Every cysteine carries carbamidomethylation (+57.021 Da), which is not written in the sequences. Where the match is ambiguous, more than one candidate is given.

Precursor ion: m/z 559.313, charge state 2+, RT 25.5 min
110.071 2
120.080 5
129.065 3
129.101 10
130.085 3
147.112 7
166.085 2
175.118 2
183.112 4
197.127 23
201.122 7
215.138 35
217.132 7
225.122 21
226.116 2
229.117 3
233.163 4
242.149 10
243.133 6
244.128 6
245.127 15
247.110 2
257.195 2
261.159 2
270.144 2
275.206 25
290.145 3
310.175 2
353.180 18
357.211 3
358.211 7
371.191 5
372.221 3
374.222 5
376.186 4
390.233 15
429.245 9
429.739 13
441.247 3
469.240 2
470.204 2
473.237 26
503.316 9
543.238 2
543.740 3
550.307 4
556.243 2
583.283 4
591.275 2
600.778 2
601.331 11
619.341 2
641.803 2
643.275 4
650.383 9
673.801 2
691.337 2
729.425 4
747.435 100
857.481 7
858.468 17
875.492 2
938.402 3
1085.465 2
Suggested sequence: ELQPFIDKK
Reliability: confident
Elemental formula: C52H84N12O15
Intensity explained: 82%
Bond coverage: 7 of 8
Protein match: Esterase (Fjoh_2146, A5FHZ0)
Position in protein: 145-153
Taxon: Flavobacterium johnsoniae
Measured neutral mass: 1116.611 Da
Fragment matches: 147.112 y1; 275.206 y2; 390.233 y3; 503.316 y4; 650.383 y5; 747.435 y6; 374.222 y6^2; 875.492 y7; 243.133 b2; 371.191 b3; 129.101 y1-H2O; 130.085 y1-NH3; 257.195 y2-H2O; 372.221 y3-H2O; 729.425 y6-H2O; 857.481 y7-H2O; 858.468 y7-NH3; 429.245 y7-H2O^2; 429.739 y7-NH3^2; 225.122 b2-H2O; 353.180 b3-H2O; 215.138 a2; 550.307 precursor-H2O^2; 217.132 internal PF-CO; 226.116 internal QP; 233.163 internal FI-CO; 242.149 internal LQ; 244.128 internal DK; 245.127 internal PF; 261.159 internal FI; 357.211 internal IDK; 358.211 internal PFI; 376.186 internal FID; 473.237 internal PFID; 601.331 internal PFIDK; 120.080 F immonium
Another precursor seems to contribute: EVVM(+15.99)LFGTHSHEDR/3 at m/z 558.26, with 175.118 y1; 229.117 b2; 290.145 y2; 556.243 y4; 643.275 y5; 938.402 y8; 1085.465 y9

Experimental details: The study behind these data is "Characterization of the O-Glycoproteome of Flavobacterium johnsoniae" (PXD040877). The sample analysed here came from Flavobacterium johnsoniae UW101. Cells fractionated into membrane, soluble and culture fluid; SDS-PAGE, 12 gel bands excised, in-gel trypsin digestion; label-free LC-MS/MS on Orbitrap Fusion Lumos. Protease: trypsin. These spectra were measured on Orbitrap Fusion Lumos.